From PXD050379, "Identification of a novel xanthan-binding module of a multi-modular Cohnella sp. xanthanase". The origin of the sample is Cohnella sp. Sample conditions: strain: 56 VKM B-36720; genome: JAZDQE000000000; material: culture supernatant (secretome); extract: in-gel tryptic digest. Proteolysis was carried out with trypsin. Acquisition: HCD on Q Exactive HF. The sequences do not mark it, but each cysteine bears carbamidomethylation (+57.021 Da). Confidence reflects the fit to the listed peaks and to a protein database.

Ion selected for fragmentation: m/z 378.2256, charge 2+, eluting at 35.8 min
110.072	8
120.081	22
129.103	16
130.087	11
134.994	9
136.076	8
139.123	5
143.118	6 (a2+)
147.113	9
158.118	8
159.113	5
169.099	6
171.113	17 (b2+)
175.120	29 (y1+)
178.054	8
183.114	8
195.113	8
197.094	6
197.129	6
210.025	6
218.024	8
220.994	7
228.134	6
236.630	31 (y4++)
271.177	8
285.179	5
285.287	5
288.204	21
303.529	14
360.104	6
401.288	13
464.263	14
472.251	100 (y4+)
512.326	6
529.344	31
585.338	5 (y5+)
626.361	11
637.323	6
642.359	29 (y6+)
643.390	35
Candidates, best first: {"IGIPAER": "uncertain", "IGLPAER": "outside chance"}
Precursor neutral mass: 754.437 Da